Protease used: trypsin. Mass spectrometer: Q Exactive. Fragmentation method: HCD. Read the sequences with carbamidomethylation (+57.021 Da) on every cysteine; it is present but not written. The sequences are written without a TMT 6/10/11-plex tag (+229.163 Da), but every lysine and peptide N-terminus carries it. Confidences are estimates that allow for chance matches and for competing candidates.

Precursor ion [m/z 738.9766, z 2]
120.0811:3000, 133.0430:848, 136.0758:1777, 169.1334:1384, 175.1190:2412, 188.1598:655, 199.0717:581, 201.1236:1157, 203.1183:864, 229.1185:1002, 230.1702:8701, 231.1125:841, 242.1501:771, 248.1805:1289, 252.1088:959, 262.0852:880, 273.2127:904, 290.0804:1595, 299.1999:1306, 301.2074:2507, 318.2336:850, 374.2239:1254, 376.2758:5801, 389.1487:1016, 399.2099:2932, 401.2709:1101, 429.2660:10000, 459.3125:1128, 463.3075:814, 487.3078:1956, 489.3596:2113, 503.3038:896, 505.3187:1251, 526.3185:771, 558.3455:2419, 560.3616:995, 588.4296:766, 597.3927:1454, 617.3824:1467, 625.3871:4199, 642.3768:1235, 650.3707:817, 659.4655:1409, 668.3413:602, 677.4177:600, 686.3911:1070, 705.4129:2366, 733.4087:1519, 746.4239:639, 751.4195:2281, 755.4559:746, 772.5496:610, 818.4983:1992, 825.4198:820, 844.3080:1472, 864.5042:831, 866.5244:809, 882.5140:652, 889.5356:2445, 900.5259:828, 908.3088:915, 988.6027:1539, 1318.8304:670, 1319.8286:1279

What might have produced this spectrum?
1. SGLAFLAVIK (probable, 90%)

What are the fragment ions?
| m/z | ion |
|---|---|
| 120.08 | imm F |
| 230.17 | whole tag |
| 242.15 | int GLA |
| 374.22 | b2 |
| 376.28 | y1 |
| 459.31 | a3 |
| 487.31 | b3 |
| 489.36 | y2 |
| 558.35 | b4 |
| 588.43 | y3 |
| 659.47 | y4 |
| 677.42 | a5 |
| 705.41 | b5 |
| 772.55 | y5 |
| 818.50 | b6 |
| 889.54 | b7 |
| 988.60 | b8 |

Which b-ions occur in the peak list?
b2, b3, b4, b5, b6, b7 and b8.

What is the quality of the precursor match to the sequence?
From the calculated m/z, 738.9813, an error of -6.4 ppm follows.